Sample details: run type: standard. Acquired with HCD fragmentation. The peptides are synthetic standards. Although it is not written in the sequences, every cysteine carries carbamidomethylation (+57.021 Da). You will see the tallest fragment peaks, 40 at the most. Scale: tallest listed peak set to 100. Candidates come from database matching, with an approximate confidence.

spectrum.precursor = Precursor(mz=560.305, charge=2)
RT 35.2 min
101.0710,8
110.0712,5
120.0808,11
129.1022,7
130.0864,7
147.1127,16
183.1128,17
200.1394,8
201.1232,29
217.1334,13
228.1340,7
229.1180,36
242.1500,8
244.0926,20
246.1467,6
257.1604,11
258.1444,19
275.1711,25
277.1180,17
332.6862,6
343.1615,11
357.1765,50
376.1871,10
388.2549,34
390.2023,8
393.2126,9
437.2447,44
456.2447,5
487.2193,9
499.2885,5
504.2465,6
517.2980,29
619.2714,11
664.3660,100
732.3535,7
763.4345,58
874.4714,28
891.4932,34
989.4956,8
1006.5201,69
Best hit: IDQVFEIQK (prob. 0.99)
Residues the ladder does not order: none
Ion assignments: 147.1127 y1 | 275.1711 y2 | 388.2549 y3 | 517.2980 y4 | 664.3660 y5 | 332.6862 y5^2+ | 763.4345 y6 | 891.4932 y7 | 1006.5201 y8 | 229.1180 b2 | 357.1765 b3 | 456.2447 b4 | 732.3535 b6 | 129.1022 y1-H2O | 130.0864 y1-NH3 | 257.1604 y2-H2O | 258.1444 y2-NH3 | 499.2885 y4-H2O | 874.4714 y7-NH3 | 437.2447 y7-H2O^2+ | 989.4956 y8-NH3 | 201.1232 a2 | 200.1394 int QV-CO | 228.1340 int QV | 242.1500 int IQ | 244.0926 int DQ | 277.1180 int FE | 343.1615 int DQV | 376.1871 int VFE | 390.2023 int FEI | 504.2465 int QVFE | 101.0710 immonium Q | 120.0808 immonium F